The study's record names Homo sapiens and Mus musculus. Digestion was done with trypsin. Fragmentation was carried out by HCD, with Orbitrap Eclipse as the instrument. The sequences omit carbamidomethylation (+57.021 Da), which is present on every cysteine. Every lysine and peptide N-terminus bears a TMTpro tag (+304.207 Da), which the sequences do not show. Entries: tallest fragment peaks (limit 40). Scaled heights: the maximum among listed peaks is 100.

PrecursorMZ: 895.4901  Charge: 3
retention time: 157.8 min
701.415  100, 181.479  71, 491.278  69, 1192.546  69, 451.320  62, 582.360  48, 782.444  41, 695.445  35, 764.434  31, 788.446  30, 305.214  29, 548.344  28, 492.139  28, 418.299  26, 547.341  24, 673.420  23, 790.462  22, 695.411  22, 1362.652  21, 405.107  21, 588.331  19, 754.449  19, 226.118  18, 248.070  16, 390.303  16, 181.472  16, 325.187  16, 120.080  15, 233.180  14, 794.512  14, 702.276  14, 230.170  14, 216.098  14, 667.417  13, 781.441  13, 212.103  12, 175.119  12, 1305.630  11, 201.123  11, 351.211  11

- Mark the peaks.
  201.123 is int(IS), 216.098 is int(SGA), 248.070 is int(SC), 305.214 is whole tag, 405.107 is int(CED), 451.320 is y1+, 491.278 is b2+, 492.139 is int(SCED), 582.360 is y2+, 588.331 is b3+, 673.420 is a4+, 695.445 is y3+, 701.415 is b4+, 702.276 is int(PISCED), 788.446 is b5+, 794.512 is y4+, 1192.546 is b8+, 1305.630 is b9+, 1362.652 is b10+

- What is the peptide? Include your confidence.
  1. GEPISCEDLGVSGALTVLMK: high, 99%